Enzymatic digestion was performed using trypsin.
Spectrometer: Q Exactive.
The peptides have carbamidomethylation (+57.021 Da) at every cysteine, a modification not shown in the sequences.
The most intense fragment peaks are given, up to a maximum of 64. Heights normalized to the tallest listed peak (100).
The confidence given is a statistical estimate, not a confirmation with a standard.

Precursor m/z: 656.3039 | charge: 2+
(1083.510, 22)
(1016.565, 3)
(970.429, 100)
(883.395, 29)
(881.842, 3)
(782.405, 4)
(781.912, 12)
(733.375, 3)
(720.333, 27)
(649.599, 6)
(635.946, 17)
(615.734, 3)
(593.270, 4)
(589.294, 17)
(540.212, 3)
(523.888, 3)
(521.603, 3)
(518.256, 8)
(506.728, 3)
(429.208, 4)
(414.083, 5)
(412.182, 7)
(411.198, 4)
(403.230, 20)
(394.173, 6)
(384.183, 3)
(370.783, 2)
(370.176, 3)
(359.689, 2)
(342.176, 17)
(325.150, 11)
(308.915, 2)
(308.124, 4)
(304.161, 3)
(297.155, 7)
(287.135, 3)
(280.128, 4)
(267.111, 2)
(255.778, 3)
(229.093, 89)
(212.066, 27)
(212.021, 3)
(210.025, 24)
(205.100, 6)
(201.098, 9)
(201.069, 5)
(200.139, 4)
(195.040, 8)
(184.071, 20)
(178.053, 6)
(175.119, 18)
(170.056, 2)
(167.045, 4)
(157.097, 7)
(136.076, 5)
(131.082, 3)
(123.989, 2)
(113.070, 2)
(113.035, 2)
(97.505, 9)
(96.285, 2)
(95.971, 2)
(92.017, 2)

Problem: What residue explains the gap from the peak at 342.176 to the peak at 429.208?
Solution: They sit 87.032 apart, and that matches serine (S) (residue mass 87.032).

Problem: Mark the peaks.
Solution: 136.076 -> Y immonium, 175.119 -> y1, 201.098 -> a2, 212.066 -> b2-NH3, 229.093 -> b2, 287.135 -> y2-NH3, 304.161 -> y2, 325.150 -> b3-NH3, 342.176 -> b3, 403.230 -> y3, 411.198 -> b4-H2O, 412.182 -> b4-NH3, 429.208 -> b4, 518.256 -> y4, 589.294 -> y5, 720.333 -> y6, 883.395 -> y7, 970.429 -> y8, 1083.510 -> y9

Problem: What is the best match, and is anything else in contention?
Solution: NNISYMADVER
Probability correct: 99%

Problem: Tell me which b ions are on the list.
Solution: b2, b3 and b4.

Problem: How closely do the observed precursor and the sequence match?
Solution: Calculated m/z 656.3035 implies an error of +0.6 ppm.